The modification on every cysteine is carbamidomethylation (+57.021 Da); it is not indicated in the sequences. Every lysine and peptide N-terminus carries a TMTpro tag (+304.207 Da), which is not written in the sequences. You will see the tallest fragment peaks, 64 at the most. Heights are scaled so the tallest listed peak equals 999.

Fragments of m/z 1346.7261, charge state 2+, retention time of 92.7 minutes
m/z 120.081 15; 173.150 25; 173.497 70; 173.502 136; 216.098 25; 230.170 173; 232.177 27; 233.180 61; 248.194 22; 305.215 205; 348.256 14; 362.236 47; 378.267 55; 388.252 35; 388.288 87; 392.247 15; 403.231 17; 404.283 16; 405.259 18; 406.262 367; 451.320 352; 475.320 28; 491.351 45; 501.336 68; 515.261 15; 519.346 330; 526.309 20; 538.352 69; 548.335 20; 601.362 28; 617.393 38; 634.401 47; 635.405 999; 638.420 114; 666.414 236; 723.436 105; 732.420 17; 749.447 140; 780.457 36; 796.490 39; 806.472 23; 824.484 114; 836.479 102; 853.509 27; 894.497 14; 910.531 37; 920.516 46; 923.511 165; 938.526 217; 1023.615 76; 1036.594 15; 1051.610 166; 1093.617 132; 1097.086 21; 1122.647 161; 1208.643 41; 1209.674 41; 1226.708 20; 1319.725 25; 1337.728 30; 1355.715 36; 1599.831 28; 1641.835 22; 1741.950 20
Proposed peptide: TLFGTNLASQFDGLSSNPSK
How sure: 0.99
Alternatives: none found
Formula: C107[13C]14H192N26[15N]4O38
Precursor error: +0.4 ppm
Share of listed intensity explained: 82%
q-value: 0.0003
Species: Rattus norvegicus
Observed mass: 2691.438 Da
Assigned peaks: [(120.081, "Imm-F"), (216.098, "internal TN"), (305.215, "tag ion"), (378.267, "a1"), (406.262, "b1"), (451.320, "y1"), (491.351, "a2"), (501.336, "b2-H2O"), (519.346, "b2"), (538.352, "y2"), (617.393, "y3-H2O"), (635.405, "y3"), (638.420, "a3"), (666.414, "b3"), (723.436, "b4"), (732.420, "y4-NH3"), (749.447, "y4"), (796.490, "a5"), (806.472, "b5-H2O"), (824.484, "b5"), (836.479, "y5"), (910.531, "a6"), (920.516, "b6-H2O"), (923.511, "y6"), (938.526, "b6"), (1023.615, "a7"), (1036.594, "y7"), (1051.610, "b7"), (1093.617, "y8"), (1122.647, "b8"), (1208.643, "y9"), (1209.674, "b9"), (1319.725, "b10-H2O"), (1337.728, "b10"), (1355.715, "y10"), (1599.831, "b12"), (1641.835, "y13")]

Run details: Sample: Rattus norvegicus. Experimental condition: material: whole brain. Enzymatic digestion was performed using trypsin. For these measurements the instrument was Orbitrap Fusion and fragmentation was done by HCD.